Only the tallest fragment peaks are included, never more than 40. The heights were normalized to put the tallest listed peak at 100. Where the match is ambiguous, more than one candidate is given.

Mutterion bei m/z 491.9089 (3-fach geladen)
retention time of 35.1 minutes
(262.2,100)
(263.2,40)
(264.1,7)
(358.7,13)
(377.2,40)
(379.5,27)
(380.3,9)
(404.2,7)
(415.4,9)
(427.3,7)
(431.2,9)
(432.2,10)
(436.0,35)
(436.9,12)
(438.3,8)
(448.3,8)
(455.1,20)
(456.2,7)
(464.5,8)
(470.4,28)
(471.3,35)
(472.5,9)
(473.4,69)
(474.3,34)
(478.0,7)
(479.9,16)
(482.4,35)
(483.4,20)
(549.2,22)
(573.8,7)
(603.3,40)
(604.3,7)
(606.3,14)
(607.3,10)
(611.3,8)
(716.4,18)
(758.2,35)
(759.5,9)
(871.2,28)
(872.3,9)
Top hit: (+26)-HGENFM(ox)ILLDSR (prob. 80%)
Peaks accounted for:
(262.2,100) "y_2"
(263.2,40) "?"
(264.1,7) "?"
(358.7,13) "y_6(2+)"
(377.2,40) "y_3"
(379.5,27) "b_6(2+)"
(380.3,9) "?"
(404.2,7) "?"
(415.4,9) "?"
(427.3,7) "b_7-H2O(2+)"
(431.2,9) "?"
(432.2,10) "y_7(2+)"
(436.0,35) "b_7(2+)"
(436.9,12) "?"
(438.3,8) "?"
(448.3,8) "?"
(455.1,20) "?"
(456.2,7) "?"
(464.5,8) "?"
(470.4,28) "?"
(471.3,35) "?"
(472.5,9) "?"
(473.4,69) "?"
(474.3,34) "?"
(478.0,7) "?"
(479.9,16) "?"
(482.4,35) "?"
(483.4,20) "?"
(549.2,22) "b_9(2+)"
(573.8,7) "?"
(603.3,40) "y_5"
(604.3,7) "y_5+i"
(606.3,14) "?"
(607.3,10) "?"
(611.3,8) "b_5"
(716.4,18) "y_6"
(758.2,35) "b_6"
(759.5,9) "?"
(871.2,28) "b_7"
(872.3,9) "b_7+i"

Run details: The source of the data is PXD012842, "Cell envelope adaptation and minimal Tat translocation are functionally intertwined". The sample is from Bacillus subtilis subsp. subtilis. The peptides result from digestion with trypsin. MS/MS on LTQ Orbitrap, fragmentation by CID. The fragment scans are low resolution (about ±0.5 m/z).